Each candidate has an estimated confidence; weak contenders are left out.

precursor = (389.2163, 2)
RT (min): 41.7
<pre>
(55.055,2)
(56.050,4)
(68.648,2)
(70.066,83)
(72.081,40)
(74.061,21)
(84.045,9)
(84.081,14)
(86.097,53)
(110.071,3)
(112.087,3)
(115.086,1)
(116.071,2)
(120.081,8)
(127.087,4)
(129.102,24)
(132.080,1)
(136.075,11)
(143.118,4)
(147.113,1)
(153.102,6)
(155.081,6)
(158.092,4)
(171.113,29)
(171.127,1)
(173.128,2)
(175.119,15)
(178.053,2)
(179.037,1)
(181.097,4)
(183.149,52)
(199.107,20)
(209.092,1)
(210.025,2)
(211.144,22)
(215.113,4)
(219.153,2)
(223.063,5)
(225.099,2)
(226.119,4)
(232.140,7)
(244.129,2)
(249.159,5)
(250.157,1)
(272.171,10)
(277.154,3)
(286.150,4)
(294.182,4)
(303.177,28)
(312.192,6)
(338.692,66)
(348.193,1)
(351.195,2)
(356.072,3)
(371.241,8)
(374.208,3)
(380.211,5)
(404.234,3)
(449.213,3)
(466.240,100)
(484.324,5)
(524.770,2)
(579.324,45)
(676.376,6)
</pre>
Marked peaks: 175.12 -> y1+, 232.14 -> y2+, 303.18 -> y3+, 466.24 -> y4+, 579.32 -> y5+, 676.38 -> y6+, 338.69 -> y6++, 199.11 -> b2+, 312.19 -> b3+, 158.09 -> y1-NH3+, 215.11 -> y2-NH3+, 286.15 -> y3-NH3+, 449.21 -> y4-NH3+, 181.10 -> b2-H2O+, 294.18 -> b3-H2O+, 74.06 -> a1+, 171.11 -> a2+, 380.21 -> precursor-H2O++, 183.15 -> PI-CO internal, 211.14 -> PI internal, 249.16 -> IY-CO internal, 277.15 -> IY internal, 348.19 -> IYA internal, 374.21 -> PIY internal, 70.07 -> imm P, 86.10 -> imm L/I, 112.09 -> imm R-NH3, 136.08 -> imm Y
Ranked matches: {"TPIYAGR": "99%"}
Formula: C35H56N10O10 | Precursor mass error: -0.1 ppm | Order not fixed by the main ion series: none

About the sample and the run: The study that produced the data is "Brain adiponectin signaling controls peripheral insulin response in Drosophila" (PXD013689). Source organism: Drosophila melanogaster. Anti-Myc µMACS immunoprecipitation from whole larval lysate, SDS elution, trypsin digestion, nanoLC-MS/MS on EASY-nLC 1000 with Q Exactive Plus; Mascot/Proline identification, spectral-count quantification with an edgeR negative-binomial test. Enzyme: trypsin.